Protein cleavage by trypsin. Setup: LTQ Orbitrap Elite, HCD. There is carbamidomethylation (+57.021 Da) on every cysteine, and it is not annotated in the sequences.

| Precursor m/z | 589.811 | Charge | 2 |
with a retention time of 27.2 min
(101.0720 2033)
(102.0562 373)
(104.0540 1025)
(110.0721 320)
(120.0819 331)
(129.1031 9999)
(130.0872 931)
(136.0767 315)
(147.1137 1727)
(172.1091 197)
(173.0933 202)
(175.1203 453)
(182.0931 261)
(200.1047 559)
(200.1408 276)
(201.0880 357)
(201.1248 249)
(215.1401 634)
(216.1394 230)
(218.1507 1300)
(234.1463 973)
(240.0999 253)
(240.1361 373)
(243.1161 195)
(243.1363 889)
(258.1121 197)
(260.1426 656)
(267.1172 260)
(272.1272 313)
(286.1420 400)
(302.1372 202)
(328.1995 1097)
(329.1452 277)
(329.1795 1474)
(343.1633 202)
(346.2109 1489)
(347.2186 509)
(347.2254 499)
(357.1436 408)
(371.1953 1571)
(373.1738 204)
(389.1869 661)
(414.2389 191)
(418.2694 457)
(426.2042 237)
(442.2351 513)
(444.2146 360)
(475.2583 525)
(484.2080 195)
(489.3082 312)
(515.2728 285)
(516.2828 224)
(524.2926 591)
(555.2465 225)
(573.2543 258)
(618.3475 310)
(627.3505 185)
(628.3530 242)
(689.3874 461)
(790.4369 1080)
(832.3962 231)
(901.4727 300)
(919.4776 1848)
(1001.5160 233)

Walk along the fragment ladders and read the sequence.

The neutral mass of the precursor (m/z 589.811, 2+) is 1177.607 Da.

y ions in order from the C-terminus, measured from water plus a proton (19.018):
y1 147.1137: +128.0959 = K
y2 234.1463: +87.0326 = S
y3 347.2254: +113.0791 = L/I
y4 418.2694: +71.0440 = A
y5 489.3082: +71.0388 = A
y6 618.3475: +129.0393 = E
y7 689.3874: +71.0399 = A
y8 790.4369: +101.0495 = T
y9 919.4776: +129.0407 = E
From the last y ion up to MH+: 259.14 = possibly K + M (order not shown)

Reading from the N-terminal end, the b series starts at a proton (1.007):
b2 260.1426: +259.1353 = possibly K + M (order not shown)
b3 389.1869: +129.0443 = E
b? 832.3962: +443.2093 = a stretch of undetermined residues
What remains between the final b ion and the whole peptide (MH+, less water)? 328.21 = a stretch of undetermined residues

Reading, N- to C-terminus: [259.1353 Da]ETAEAALSK (unresolved stretches are given as masses). Any L could be I.

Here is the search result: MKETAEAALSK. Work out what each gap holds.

- MK: calculated 259.135, observed 259.1353
Total: 1177.601 Da calculated, 1177.607 Da from the precursor.

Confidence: 99%
Fragment ions:
147.1137,y1
234.1463,y2
347.2254,y3
418.2694,y4
489.3082,y5
618.3475,y6
689.3874,y7
790.4369,y8
919.4776,y9
524.2926,y10++
260.1426,b2
389.1869,b3
832.3962,b8
129.1031,y1-H2O
130.0872,y1-NH3
216.1394,y2-H2O
901.4727,y9-H2O
243.1161,b2-NH3
272.1272,internal-AEA
302.1372,internal-ETA
343.1633,internal-AEAA
373.1738,internal-TAEA
102.0562,Imm-E
104.0540,Imm-M